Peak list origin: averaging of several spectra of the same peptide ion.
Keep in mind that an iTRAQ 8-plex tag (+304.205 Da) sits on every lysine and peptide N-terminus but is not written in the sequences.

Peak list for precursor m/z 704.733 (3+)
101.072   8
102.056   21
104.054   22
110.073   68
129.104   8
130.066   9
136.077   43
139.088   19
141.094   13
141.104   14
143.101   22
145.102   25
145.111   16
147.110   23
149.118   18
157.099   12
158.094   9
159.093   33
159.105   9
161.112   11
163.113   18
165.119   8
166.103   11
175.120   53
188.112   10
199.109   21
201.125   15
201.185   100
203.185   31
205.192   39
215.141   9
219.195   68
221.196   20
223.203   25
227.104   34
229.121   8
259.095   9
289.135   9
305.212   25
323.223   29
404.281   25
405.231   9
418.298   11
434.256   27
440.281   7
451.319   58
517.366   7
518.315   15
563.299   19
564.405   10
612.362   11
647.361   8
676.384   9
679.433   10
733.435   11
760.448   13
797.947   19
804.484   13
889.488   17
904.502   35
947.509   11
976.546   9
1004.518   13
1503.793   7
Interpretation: EELKDELEIVMR
Conf.: confident, 99%
Elemental formula: C78[13C]14H158N22[15N]2O29S; Backbone bonds with an ion: 10 of 11; Protein: Phospho-2-dehydro-3-deoxyheptonate aldolase, Phe-sensitive (aroG, P0AB91); Taxon: Escherichia coli
Ions assigned: 102.056 [immonium E] | 104.054 [immonium M] | 158.094 [y1-NH3] | 175.120 [y1] | 289.135 [y2-NH3] | 305.212 [tag ion] | 405.231 [y3] | 434.256 [b1] | 518.315 [y4] | 563.299 [b2] | 612.362 [b5 2+] | 647.361 [y5] | 676.384 [b3] | 733.435 [b7 2+] | 760.448 [y6] | 797.947 [b8 2+] | 889.488 [y7] | 1004.518 [y8]

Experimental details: Sample from Escherichia coli. For these spectra the fragmentation method was HCD.